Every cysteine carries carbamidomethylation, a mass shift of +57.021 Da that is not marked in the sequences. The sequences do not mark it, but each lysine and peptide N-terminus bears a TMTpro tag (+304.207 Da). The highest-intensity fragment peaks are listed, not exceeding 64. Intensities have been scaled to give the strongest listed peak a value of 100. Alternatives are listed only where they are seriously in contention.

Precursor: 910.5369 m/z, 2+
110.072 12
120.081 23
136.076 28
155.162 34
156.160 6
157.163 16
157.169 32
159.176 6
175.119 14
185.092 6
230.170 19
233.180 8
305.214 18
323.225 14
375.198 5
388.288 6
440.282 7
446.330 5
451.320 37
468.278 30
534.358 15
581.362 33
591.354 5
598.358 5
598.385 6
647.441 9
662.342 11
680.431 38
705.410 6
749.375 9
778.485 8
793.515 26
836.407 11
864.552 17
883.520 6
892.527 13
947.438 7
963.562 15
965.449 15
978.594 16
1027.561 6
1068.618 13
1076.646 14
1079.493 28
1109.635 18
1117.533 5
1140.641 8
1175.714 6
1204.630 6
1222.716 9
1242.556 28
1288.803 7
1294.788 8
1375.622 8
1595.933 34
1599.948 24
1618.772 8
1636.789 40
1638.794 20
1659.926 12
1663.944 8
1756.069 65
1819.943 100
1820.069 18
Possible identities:
1. YLVLANMLM[Oxidation]K	0.99
Mods: oxidation on M9; Monoisotopic mass: 1819.0597 Da; Error: -0.2 ppm; Explained intensity: 37%; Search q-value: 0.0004; Protein's organism: Python bivittatus; Observed mass: 1819.059 Da
Peak labels: 451.320 = y(1) +K, 598.358 = y(2) +M[Oxidation], 1027.561 = y(6), 1140.641 = y(7) +L, 468.278 = b(1) +Y, 581.362 = b(2) +L, 680.431 = b(3) +V, 793.515 = b(4) +L, 864.552 = b(5) +A, 978.594 = b(6) +N, 1109.635 = b(7) +M, 1222.716 = b(8) +L, 534.358 = y(2)-CH4SO, 647.441 = y(3)-CH4SO, 778.485 = y(4)-CH4SO, 892.527 = y(5)-CH4SO, 963.562 = y(6)-CH4SO, 1076.646 = y(7)-CH4SO, 1175.714 = y(8)-CH4SO, 1288.803 = y(9)-CH4SO, 440.282 = a(1), 1820.069 = prec, 136.076 = Imm-Y, 305.214 = intact tag

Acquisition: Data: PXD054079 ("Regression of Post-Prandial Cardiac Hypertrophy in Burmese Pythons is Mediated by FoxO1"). Sample organism: Python bivittatus. Sample details: material: heart ventricle tissue; mixed: pooled feeding timepoints (TMT multiplex). The sample was digested using trypsin. Measurements were performed with Q Exactive HF-X as the instrument. Fragments with a clear isotope pattern were recalculated as singly charged ions.